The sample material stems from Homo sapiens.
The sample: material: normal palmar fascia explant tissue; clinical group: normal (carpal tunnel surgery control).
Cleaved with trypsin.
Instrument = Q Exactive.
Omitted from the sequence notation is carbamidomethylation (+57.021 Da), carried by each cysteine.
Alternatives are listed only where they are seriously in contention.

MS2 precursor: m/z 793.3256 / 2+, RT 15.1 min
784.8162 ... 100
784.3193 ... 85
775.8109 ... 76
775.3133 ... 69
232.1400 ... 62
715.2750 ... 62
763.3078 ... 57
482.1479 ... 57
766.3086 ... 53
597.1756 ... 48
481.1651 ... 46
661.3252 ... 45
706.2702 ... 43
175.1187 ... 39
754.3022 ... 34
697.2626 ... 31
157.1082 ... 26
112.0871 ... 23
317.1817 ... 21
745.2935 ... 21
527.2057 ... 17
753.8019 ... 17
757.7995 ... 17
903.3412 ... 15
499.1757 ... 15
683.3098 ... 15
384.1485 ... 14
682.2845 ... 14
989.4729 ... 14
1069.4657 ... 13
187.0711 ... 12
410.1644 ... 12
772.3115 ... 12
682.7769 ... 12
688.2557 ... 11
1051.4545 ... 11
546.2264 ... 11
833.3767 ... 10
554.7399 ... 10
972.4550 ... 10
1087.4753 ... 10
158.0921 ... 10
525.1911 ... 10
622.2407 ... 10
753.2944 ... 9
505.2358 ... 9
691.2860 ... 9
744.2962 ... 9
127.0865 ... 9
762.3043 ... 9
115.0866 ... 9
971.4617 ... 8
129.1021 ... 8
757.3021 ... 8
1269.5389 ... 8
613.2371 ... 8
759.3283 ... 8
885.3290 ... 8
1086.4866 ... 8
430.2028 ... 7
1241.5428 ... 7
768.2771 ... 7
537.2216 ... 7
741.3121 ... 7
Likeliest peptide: GETGDDGRDGVGSEGR with a sodium ion in place of a proton (+21.982 Da); the site is not settled
ID confidence: good
Organism: Homo sapiens
Annotated peaks:
y(1) +R: 175.1187
y(2) +G: 232.1400
y(5) +GSE: 505.2358
y(7) +GV: 661.3252
y(10) +GRD: 989.4729
b(2) +GE: 187.0711
b(5) +TGD[+21.9819]: 482.1479
b(6) +D: 597.1756
b(13)^2: 613.2371
b(15)^2 +EG: 706.2702
y(1)-H2O: 157.1082
y(1)-NH3: 158.0921
y(4)-H2O: 430.2028
y(8)-NH3: 759.3283
y(10)-H2O: 971.4617
y(10)-NH3: 972.4550
y(11)-H2O: 1086.4866
y(11)-NH3: 1087.4753
y(14)-H2O^2: 691.2860
b(15)-H2O^2: 697.2626
precursor-H2O^2: 784.3193
precursor-NH3^2: 784.8162
immonium R-NH3: 112.0871